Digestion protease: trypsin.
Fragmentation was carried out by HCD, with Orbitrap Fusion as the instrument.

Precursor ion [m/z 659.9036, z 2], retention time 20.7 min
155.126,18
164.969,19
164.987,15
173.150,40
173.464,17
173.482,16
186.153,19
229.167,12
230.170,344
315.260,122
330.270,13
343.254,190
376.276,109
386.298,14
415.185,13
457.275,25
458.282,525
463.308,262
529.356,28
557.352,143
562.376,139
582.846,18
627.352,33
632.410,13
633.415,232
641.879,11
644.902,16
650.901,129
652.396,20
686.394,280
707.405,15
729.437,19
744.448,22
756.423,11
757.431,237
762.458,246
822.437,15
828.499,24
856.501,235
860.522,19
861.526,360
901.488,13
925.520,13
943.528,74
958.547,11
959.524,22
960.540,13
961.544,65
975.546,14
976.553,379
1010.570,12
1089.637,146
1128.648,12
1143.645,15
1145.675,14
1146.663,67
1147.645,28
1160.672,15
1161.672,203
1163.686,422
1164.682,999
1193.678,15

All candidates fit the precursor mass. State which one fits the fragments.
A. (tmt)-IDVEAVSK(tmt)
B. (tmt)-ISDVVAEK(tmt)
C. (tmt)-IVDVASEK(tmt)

Select A ((tmt)-IDVEAVSK(tmt)).

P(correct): 99%
Fragment ions: y1 (376.276); y2 (463.308); y3 (562.376); y4 (633.415); y5 (762.458); y6 (861.526); y7 (976.553); b1 (343.254); b2 (458.282); b3 (557.352); b4 (686.394); b5 (757.431); b6 (856.501); b7 (943.528); y5-H2O (744.448); y7-H2O (958.547); y7-NH3 (959.524); b7-H2O (925.520); a1 (315.260); a3 (529.356); a5 (729.437); a6 (828.499); p-H2O++ (650.901); int DVEA (415.185); whole tag (230.170)